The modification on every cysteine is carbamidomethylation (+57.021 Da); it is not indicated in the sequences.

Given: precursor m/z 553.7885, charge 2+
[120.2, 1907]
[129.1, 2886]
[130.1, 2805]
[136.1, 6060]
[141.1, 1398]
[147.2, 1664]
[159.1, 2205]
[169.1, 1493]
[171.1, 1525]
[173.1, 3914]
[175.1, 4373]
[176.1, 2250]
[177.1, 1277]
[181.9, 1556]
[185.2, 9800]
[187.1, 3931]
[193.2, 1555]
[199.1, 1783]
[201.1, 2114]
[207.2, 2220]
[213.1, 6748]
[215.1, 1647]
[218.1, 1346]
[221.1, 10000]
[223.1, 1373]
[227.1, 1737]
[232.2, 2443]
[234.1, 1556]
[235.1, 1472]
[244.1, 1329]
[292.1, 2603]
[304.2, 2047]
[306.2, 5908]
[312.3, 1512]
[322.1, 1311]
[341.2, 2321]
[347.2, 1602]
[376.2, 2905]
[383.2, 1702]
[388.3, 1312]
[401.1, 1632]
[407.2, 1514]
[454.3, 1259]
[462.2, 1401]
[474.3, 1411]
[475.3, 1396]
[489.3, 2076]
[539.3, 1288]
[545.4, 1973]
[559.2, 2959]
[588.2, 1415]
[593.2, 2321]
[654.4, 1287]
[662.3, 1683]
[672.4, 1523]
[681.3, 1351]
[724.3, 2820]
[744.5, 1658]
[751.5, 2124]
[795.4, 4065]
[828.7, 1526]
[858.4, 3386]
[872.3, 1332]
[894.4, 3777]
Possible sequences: {"VLVAMTADMR": "99%"}
Modified residues: none; Calculated monoisotopic mass: 1105.5624 Da; Mass error: +0.1 ppm; Cleavages seen: 6 of 9; Observed mass: 1105.562 Da; Residues the ladder does not order: V1-L2, T6-D8
Peak identities:
[120.2, 1907] unknown
[129.1, 2886] unknown
[130.1, 2805] unknown
[136.1, 6060] unknown
[141.1, 1398] unknown
[147.2, 1664] unknown
[159.1, 2205] unknown
[169.1, 1493] unknown
[171.1, 1525] unknown
[173.1, 3914] unknown
[175.1, 4373] y1
[176.1, 2250] unknown
[177.1, 1277] unknown
[181.9, 1556] unknown
[185.2, 9800] a2
[187.1, 3931] unknown
[193.2, 1555] unknown
[199.1, 1783] unknown
[201.1, 2114] unknown
[207.2, 2220] unknown
[213.1, 6748] b2
[215.1, 1647] unknown
[218.1, 1346] unknown
[221.1, 10000] unknown
[223.1, 1373] unknown
[227.1, 1737] unknown
[232.2, 2443] unknown
[234.1, 1556] unknown
[235.1, 1472] unknown
[244.1, 1329] unknown
[292.1, 2603] unknown
[304.2, 2047] unknown
[306.2, 5908] y2
[312.3, 1512] b3
[322.1, 1311] unknown
[341.2, 2321] unknown
[347.2, 1602] unknown
[376.2, 2905] unknown
[383.2, 1702] b4
[388.3, 1312] unknown
[401.1, 1632] unknown
[407.2, 1514] unknown
[454.3, 1259] unknown
[462.2, 1401] unknown
[474.3, 1411] unknown
[475.3, 1396] unknown
[489.3, 2076] unknown
[539.3, 1288] unknown
[545.4, 1973] unknown
[559.2, 2959] unknown
[588.2, 1415] unknown
[593.2, 2321] y5
[654.4, 1287] unknown
[662.3, 1683] unknown
[672.4, 1523] unknown
[681.3, 1351] unknown
[724.3, 2820] y6
[744.5, 1658] unknown
[751.5, 2124] unknown
[795.4, 4065] y7
[828.7, 1526] unknown
[858.4, 3386] unknown
[872.3, 1332] unknown
[894.4, 3777] y8

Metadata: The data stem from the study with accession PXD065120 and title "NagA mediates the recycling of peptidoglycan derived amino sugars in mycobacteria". Derived from Mycolicibacterium smegmatis. For digestion, trypsin was used. Acquisition instrument: Orbitrap Fusion. Low-resolution MS/MS; allow 0.5 m/z on fragment masses.